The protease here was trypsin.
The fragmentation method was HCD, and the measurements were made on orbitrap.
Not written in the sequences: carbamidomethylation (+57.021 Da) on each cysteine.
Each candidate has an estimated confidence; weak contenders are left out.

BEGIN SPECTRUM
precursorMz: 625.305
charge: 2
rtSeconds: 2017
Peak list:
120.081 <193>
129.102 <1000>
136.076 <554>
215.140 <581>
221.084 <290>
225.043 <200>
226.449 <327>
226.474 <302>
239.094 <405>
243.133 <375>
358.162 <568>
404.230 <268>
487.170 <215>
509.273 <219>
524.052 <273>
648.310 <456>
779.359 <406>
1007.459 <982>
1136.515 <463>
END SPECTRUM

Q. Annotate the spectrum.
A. 648.31 [y6], 779.36 [y7 +M], 1007.46 [y9 +DL], 1136.52 [y10 +E], 243.13 [b2 +IE], 358.16 [b3 +D], 129.10 [y1-H2O], 215.14 [a2]

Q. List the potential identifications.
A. IEDLMSDELGK
Posterior probability: 99%

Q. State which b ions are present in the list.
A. b2 and b3.

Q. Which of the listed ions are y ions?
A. y6, y7, y9 and y10.

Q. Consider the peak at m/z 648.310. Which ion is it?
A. The identity of the m/z 648.310 peak is y6: the last 6 residues (SDELGK), charge 1+.